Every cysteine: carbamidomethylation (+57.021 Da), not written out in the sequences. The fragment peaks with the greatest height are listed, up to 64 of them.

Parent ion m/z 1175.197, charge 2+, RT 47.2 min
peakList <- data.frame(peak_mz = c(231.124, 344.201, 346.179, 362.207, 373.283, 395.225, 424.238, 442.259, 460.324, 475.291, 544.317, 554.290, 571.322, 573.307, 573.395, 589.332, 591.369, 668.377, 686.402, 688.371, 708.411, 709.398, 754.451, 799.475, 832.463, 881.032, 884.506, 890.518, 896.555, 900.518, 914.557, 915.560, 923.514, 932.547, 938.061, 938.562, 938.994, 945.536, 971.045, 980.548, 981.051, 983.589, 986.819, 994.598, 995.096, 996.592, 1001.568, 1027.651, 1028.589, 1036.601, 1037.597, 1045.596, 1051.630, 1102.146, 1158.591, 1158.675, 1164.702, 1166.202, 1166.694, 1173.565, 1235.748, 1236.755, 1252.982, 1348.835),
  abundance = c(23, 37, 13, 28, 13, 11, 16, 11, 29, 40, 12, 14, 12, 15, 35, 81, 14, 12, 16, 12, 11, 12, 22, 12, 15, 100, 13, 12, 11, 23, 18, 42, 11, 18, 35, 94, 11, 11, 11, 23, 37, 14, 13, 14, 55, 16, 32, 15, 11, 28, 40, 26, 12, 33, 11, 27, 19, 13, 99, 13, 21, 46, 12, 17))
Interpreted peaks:
373.283  y3
573.395  y5
914.557  y8
1027.651  y9
1164.702  y10
1235.748  y11
1348.835  y12
881.032  y16^2
938.061  y17^2
994.598  y18^2
362.207  b3
475.291  b4
589.332  b5
799.475  b7
900.518  b8
1001.568  b9
832.463  b15^2
945.536  b17^2
1045.596  b19^2
1102.146  b20^2
896.555  y8-H2O
344.201  b3-H2O
571.322  b5-H2O
668.377  b6-H2O
980.548  b18-NH3^2
1036.601  b19-H2O^2
1166.202  parent-H2O^2
1166.694  parent-NH3^2
981.051  b18-NH3^2+i
Candidate: FTILNPLTTIAHINNILSIIK 0.99
Modified residues: none
Calculated mass: 2348.3832 Da
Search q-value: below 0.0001

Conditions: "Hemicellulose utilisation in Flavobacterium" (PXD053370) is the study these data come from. In terms of species, the sample is from Flavobacterium sp. F52. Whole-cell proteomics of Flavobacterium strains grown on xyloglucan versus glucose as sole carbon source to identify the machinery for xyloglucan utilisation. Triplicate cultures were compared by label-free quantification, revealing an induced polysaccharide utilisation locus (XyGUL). Experimental condition: strain: DSM2064 (UW101); material: whole cells; medium: minimal A medium with xyloglucan. Enzyme: trypsin. The data come from Orbitrap Fusion.